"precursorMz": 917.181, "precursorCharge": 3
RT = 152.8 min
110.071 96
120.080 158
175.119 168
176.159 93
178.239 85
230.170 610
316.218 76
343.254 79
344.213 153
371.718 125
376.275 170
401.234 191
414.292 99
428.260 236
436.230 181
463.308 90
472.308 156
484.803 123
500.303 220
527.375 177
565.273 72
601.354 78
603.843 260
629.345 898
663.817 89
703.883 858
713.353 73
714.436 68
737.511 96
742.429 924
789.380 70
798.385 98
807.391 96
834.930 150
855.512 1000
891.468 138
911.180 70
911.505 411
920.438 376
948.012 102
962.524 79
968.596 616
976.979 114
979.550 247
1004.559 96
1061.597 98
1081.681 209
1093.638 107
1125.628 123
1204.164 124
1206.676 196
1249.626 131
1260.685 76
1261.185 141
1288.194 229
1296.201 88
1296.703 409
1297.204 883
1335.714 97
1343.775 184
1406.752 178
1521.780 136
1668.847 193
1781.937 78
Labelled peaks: 175.119: y1, 436.230: y3, 565.273: y4, 979.550: y6, 1206.676: y8, 603.843: y8^2, 1335.714: y9, 1406.752: y10, 703.883: y10^2, 1521.780: y11, 1668.847: y12, 834.930: y12^2, 1781.937: y13, 891.468: y13^2, 948.012: y14^2, 1004.559: y15^2, 1125.628: y17^2, 344.213: b1, 401.234: b2, 500.303: b3, 629.345: b4, 742.429: b5, 855.512: b6, 968.596: b7, 1081.681: b8, 1343.775: b10, 962.524: y6-NH3, 316.218: a1, 472.308: a3, 601.354: a4, 714.436: a5, 911.180: precursor-H2O^3, 911.505: precursor-NH3^3, 120.080: imm(F), 230.170: cleaved tag
Leading candidate: (tmt)-NGVEILLLFDAENLGK(tmt)ENFR
Reliability: high, 99%
Lower-ranked matches: none
Modifications: a TMT 6/10/11-plex tag on the N-terminus and a TMT 6/10/11-plex tag on K16
Molecular formula: C119[13C]8H203N29[15N]2O36
Calculated mass: 2748.5216 Da
Share of listed intensity explained: 67%
Cleavages seen: 16 of 19
Protein: Long-chain-fatty-acid--CoA ligase (ACSL5, A0ABI7W132)
Position in protein: 279-298
Taxon: Felis catus
Precursor neutral mass: 2748.521 Da
Order taken from the database: N13-L14, G15-K16, N18-F19

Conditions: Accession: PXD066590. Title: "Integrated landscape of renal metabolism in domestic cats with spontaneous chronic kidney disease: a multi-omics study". organism=Felis catus. Recorded for this sample: material: kidney medulla. Digestion of the proteins employed trypsin. The experiment used Orbitrap Fusion Lumos as its mass spectrometer.